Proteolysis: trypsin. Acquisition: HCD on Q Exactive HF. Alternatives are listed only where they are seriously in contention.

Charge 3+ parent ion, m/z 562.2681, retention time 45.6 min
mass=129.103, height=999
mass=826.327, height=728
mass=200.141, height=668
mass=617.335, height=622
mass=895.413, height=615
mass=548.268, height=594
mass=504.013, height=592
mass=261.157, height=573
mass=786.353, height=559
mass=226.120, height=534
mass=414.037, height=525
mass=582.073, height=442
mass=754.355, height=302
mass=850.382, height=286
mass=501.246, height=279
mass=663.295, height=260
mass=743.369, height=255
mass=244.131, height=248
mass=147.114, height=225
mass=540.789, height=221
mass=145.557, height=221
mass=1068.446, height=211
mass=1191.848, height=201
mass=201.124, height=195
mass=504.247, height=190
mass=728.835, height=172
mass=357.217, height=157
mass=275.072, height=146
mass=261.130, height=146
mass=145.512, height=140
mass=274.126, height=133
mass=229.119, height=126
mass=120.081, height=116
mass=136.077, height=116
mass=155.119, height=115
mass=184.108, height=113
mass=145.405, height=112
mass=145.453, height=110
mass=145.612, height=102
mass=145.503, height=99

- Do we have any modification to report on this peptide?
  Yes, namely oxidation on M5 and dioxidation on M8.

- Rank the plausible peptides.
  IDKLM(ox)IEM(diox)DGTENK (confidence 90%)

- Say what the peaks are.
  129.10 y1-H2O+
826.33 y7+
617.34 b5+
548.27 y5+
261.16 y2+
786.35 y13++
754.36 y13-CH4SO++
663.30 y6+
244.13 y2-NH3+
147.11 y1+
1068.45 y9+
201.12 a2+
504.25 int DKLM(ox)
728.84 y12++
357.22 b3+
229.12 b2+

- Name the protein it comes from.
  Alpha-enolase (ENO1, P06733), residues 90 to 103.

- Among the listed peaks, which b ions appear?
  b2, b3 and b5.